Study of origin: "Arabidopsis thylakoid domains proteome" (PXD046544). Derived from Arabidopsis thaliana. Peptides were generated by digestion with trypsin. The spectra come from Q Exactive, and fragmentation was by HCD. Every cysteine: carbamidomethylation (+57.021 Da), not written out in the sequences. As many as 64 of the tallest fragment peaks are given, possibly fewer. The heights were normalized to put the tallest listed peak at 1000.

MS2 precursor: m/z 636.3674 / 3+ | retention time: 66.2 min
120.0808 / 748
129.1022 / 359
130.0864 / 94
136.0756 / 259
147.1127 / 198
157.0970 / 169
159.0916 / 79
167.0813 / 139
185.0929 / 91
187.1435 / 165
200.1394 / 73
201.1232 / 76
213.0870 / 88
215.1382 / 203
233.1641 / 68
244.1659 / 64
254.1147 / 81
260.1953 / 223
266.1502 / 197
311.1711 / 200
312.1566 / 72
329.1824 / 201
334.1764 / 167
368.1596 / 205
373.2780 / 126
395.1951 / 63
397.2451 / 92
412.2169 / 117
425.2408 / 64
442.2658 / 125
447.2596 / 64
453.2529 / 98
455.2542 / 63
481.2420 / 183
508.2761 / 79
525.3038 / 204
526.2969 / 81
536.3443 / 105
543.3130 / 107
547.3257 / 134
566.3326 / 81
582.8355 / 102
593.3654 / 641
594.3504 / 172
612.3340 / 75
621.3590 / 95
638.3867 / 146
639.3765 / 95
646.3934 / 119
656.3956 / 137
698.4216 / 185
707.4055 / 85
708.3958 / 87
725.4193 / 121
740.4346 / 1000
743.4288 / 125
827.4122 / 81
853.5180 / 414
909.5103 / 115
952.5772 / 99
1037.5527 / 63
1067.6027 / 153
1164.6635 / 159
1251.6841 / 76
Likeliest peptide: ITNLTLSPS[Formyl]VIFGYLLK
Probability: 90%
Molecular formula: C91H147N19O25; Explained intensity: 77%; Backbone bonds with an ion: 15 of 16; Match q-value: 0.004; Protein: Photosystem II CP43 reaction center protein (psbC, P56778); Location: 199-215; Neutral mass: 1906.080 Da; Residues the ladder does not order: I1-T2
Annotated peaks:
| m/z | ion |
|---|---|
| 120.0808 | imm F |
| 129.1022 | y1-H2O |
| 130.0864 | y1-NH3 |
| 136.0756 | imm Y |
| 147.1127 | y1 |
| 157.0970 | internal SP-CO |
| 167.0813 | internal SP-H2O |
| 185.0929 | internal SP |
| 187.1435 | y3^2+ |
| 201.1232 | internal LS |
| 213.0870 | internal PS[Formyl] |
| 215.1382 | b2 |
| 260.1953 | y2 |
| 311.1711 | b3-H2O |
| 312.1566 | b3-NH3 |
| 329.1824 | b3 |
| 334.1764 | internal GYL |
| 368.1596 | internal FGY |
| 373.2780 | y3 |
| 425.2408 | b4-NH3 |
| 442.2658 | b4 |
| 447.2596 | internal GYLL |
| 481.2420 | internal IFGY |
| 525.3038 | b5-H2O |
| 536.3443 | y4 |
| 543.3130 | b5 |
| 582.8355 | y10^2+ |
| 593.3654 | y5 |
| 638.3867 | b6-H2O |
| 639.3765 | b6-NH3 |
| 656.3956 | b6 |
| 725.4193 | b7-H2O |
| 740.4346 | y6 |
| 743.4288 | b7 |
| 853.5180 | y7 |
| 952.5772 | y8 |
| 1037.5527 | b10-NH3 |
| 1067.6027 | y9 |
| 1164.6635 | y10 |
| 1251.6841 | y11 |